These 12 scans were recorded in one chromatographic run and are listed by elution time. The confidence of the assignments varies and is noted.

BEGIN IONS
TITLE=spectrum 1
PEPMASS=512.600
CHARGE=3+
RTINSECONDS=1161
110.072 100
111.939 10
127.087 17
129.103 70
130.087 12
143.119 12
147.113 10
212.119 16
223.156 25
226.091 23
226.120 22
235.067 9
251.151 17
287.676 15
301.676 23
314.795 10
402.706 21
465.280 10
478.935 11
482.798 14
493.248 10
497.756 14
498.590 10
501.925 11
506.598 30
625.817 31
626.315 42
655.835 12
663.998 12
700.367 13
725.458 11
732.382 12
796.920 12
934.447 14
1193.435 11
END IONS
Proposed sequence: HLLTHSDVDKNEK
ID confidence: 0.85
Modifications: none
Elemental formula: C65H106N20O23
Identified fragments:
- H immonium, 110.072
- y1-H2O, 129.103
- y1-NH3, 130.087
- y1, 147.113
- a2, 223.156
- b2, 251.151
- b5++, 301.676
- b7++, 402.706
- b4, 465.280
- precursor-H2O+++, 506.598
- y6, 732.382
- y8, 934.447

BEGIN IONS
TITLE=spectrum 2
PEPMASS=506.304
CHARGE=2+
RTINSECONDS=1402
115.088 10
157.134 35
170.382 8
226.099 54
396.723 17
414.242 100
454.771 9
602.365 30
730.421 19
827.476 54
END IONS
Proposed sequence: AIPQGELRK
ID confidence: 0.85
Modifications: none
Elemental formula: C44H78N14O13
Identified fragments:
- a2, 157.134
- y7++, 414.242
- y5, 602.365
- y6, 730.421
- y7, 827.476

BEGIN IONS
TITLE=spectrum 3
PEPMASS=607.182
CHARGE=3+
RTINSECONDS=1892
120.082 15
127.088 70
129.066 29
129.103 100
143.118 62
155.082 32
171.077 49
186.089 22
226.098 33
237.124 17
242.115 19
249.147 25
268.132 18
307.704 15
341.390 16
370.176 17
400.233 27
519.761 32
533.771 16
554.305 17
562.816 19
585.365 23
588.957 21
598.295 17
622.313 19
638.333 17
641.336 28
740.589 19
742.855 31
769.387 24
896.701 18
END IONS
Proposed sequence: unknown

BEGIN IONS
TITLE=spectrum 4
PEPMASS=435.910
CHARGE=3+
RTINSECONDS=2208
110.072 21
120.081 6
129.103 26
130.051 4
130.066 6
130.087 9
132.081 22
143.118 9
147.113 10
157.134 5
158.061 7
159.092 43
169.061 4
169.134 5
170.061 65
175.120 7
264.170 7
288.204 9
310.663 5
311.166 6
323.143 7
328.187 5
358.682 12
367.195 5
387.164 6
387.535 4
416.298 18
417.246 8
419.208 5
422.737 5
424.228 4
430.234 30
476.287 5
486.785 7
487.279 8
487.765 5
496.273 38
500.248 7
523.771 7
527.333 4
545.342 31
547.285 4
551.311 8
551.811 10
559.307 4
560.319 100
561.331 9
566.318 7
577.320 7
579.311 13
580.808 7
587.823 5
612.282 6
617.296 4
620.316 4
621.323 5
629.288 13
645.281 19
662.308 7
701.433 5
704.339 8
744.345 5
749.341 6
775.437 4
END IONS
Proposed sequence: WFRDGVEIRK
ID confidence: 0.98
Modifications: none
Elemental formula: C60H92N18O15
Identified fragments:
- F immonium, 120.081
- y1-H2O, 129.103
- y1-NH3, 130.087
- y1, 147.113
- W immonium, 159.092
- y4-H2O++, 264.170
- b5-NH3++, 323.143
- y3, 416.298
- int(FRD), 419.208
- precursor-NH3+++, 430.234
- y8++, 486.785
- y4-H2O, 527.333
- y4, 545.342
- y9-H2O++, 551.311
- y9-NH3++, 551.811
- y9++, 560.319
- b5-NH3, 645.281
- b5, 662.308
- y6, 701.433
- b6-NH3, 744.345

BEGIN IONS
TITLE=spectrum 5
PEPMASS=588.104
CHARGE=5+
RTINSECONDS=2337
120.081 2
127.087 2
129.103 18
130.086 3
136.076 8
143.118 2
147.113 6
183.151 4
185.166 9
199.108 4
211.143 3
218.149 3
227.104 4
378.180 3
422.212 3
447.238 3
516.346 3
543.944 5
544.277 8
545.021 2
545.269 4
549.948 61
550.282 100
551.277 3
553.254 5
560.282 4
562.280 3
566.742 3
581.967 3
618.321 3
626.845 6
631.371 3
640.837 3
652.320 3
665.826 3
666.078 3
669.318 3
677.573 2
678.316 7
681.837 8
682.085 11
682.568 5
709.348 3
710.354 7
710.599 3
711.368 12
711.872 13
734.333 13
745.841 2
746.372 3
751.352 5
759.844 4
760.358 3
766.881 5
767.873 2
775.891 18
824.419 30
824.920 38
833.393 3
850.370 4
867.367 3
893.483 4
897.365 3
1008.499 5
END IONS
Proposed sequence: ENFNIKWVSQGGIVENIDQIVNEYK
ID confidence: 0.80
Identified fragments:
- F immonium, 120.081
- y1-H2O, 129.103
- y1-NH3, 130.086
- Y immonium, 136.076
- y1, 147.113
- y7++, 447.238
- b9-NH3++, 551.277
- y4, 553.254
- y10++, 618.321
- y5, 652.320
- b6, 746.372
- y7, 893.483
- y8, 1008.499
Likely co-fragmented peptide: HQGVMVGMGQKDSYVGDEAQSK/4 at m/z 588.53, with b4 422.212, y5 562.280, b7 709.348, y7 734.333, y8 833.393

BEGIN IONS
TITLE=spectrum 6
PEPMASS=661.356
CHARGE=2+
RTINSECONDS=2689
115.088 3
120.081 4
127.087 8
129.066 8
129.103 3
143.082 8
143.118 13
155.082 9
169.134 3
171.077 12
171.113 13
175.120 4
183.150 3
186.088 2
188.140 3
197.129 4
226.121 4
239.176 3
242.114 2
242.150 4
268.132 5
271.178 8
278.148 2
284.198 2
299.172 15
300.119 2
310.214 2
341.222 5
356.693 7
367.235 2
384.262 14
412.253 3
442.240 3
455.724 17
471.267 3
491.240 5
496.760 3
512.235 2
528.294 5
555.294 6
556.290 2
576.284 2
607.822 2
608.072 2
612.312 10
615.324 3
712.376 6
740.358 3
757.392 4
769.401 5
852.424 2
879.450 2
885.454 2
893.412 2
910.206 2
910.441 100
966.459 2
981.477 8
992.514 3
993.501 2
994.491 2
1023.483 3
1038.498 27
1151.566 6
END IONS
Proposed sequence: no peptide assigned

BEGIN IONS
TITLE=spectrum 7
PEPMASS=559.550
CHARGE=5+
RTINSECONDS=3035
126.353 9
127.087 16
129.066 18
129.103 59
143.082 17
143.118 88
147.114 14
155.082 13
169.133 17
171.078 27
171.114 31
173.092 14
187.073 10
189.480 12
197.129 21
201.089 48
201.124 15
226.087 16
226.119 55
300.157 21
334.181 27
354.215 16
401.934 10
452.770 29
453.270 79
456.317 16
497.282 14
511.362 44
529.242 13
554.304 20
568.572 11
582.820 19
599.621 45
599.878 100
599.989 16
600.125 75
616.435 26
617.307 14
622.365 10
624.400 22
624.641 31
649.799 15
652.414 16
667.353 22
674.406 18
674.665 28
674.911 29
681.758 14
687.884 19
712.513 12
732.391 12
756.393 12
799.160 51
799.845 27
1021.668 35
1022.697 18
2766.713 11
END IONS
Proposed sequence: VAEVPQKPVVEEKEPIPVLKKPVLK
ID confidence: 0.90
Modifications: none
Elemental formula: C131H225N31O35
Identified fragments:
- y1-H2O, 129.103
- a2, 143.118
- y1, 147.114
- b2, 171.114
- b3, 300.157
- int(PQK), 354.215
- y4, 456.317
- y9++, 511.362
- y11++, 616.435
- y6, 712.513
- y21+++, 799.160

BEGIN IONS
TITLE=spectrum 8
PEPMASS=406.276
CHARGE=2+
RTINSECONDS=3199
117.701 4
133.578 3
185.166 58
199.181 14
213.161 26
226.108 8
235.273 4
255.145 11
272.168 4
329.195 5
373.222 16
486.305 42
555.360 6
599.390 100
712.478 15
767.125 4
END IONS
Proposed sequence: VILNKPK
ID confidence: 0.65
Identified fragments:
- a2, 185.166
- b2, 213.161
- y4, 486.305
- y5, 599.390
- y6, 712.478

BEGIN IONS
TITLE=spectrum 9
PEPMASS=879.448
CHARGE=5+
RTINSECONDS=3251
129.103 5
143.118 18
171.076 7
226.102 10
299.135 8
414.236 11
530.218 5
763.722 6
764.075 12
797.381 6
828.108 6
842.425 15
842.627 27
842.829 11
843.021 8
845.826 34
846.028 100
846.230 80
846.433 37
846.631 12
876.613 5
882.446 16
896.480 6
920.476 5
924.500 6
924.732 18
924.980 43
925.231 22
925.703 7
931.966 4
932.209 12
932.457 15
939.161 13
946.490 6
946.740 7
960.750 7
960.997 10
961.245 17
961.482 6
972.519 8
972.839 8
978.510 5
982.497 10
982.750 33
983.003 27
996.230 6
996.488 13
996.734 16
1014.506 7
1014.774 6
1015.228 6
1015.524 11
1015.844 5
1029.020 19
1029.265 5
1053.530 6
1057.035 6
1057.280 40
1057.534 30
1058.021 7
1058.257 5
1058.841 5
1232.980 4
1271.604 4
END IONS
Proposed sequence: unidentified

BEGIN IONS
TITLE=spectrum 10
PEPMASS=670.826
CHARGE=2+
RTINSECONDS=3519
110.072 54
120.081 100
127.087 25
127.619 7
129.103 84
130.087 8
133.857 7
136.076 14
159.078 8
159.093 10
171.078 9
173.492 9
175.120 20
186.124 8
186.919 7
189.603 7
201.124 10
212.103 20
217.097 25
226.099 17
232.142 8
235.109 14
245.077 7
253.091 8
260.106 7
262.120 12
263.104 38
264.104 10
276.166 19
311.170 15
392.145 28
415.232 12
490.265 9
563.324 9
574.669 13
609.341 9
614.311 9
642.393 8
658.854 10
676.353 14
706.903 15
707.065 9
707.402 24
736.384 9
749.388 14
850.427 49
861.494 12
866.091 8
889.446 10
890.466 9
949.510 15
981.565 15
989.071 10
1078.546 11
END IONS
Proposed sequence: FDEVTADAMTLK
ID confidence: 0.90
Modifications: none
Elemental formula: C58H93N13O21S
Identified fragments:
- F immonium, 120.081
- y1-H2O, 129.103
- y1-NH3, 130.087
- a2, 235.109
- b2, 263.104
- b3, 392.145
- y5, 563.324
- y7, 749.388
- y8, 850.427
- y9, 949.510
- y10, 1078.546

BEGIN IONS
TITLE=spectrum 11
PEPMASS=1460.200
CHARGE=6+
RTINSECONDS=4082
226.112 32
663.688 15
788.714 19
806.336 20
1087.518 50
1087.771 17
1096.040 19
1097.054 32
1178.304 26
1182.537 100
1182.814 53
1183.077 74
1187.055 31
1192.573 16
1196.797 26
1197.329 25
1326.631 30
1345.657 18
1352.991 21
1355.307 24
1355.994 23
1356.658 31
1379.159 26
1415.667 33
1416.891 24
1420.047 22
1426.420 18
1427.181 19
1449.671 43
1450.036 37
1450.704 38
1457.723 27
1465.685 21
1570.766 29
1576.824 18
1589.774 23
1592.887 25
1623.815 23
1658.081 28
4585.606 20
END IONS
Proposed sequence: no confident match

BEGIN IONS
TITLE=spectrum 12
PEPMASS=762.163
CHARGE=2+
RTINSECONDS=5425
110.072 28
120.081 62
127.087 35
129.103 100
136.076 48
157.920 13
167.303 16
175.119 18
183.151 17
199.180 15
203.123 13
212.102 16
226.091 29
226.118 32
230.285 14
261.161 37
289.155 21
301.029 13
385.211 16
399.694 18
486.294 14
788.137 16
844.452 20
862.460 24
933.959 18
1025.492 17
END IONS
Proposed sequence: no confident match

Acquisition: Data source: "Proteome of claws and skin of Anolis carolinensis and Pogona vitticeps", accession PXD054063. Species listed for the study: Anolis carolinensis and Pogona vitticeps. Conditions of this sample: material: back skin. The digestion used trypsin. These are HCD spectra acquired on Orbitrap Exploris 480.